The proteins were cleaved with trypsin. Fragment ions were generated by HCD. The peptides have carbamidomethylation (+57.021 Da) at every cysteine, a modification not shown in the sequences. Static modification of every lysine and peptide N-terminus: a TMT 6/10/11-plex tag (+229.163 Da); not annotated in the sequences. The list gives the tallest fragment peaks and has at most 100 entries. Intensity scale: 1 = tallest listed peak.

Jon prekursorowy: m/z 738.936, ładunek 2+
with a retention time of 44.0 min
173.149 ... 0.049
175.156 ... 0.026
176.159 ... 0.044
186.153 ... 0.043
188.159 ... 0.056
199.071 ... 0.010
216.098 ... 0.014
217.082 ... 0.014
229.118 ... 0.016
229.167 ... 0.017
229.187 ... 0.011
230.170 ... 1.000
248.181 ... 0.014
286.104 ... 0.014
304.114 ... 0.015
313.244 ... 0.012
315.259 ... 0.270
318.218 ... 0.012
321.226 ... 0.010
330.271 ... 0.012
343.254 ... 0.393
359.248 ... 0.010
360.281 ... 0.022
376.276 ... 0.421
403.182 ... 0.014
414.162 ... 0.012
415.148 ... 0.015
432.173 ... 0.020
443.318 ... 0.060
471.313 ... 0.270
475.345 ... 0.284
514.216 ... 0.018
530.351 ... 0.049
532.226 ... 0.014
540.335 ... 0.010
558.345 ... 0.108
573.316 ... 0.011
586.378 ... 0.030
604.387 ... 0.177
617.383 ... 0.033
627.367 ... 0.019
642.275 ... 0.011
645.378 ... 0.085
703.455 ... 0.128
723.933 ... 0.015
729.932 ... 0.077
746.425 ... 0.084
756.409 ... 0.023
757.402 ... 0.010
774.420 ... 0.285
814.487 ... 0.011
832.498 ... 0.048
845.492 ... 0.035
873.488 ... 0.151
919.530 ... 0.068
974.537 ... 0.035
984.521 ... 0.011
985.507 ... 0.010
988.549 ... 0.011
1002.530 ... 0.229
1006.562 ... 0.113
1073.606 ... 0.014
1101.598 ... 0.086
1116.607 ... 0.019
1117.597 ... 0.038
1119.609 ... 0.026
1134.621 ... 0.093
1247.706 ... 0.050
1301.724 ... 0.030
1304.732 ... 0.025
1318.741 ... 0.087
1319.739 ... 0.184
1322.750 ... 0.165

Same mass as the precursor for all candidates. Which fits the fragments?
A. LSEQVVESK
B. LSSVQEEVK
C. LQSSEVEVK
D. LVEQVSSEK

Answer: C

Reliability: 99%
Ions assigned:
- y1, 376.276
- y2, 475.345
- y3, 604.387
- y4, 703.455
- y5, 832.498
- y6, 919.530
- y7, 1006.562
- y8, 1134.621
- b1, 343.254
- b2, 471.313
- b3, 558.345
- b4, 645.378
- b5, 774.420
- b6, 873.488
- b7, 1002.530
- b8, 1101.598
- y1-17, 359.248
- y3-18, 586.378
- y5-18, 814.487
- y7-18, 988.549
- y8-18, 1116.607
- y8-17, 1117.597
- b3-18, 540.335
- b4-18, 627.367
- b5-18, 756.409
- b7-18, 984.521
- b7-17, 985.507
- a1, 315.259
- a2, 443.318
- a3, 530.351
- a4, 617.383
- a5, 746.425
- a6, 845.492
- a7, 974.537
- a8, 1073.606
- precursor-18(2+), 729.932
- int(SE-18), 199.071
- int(QS), 216.098
- int(SE), 217.082
- int(EV), 229.118
- int(SSE-18), 286.104
- int(SSE), 304.114
- int(SSEV), 403.182
- int(QSSE), 432.173
- intact tag, 230.170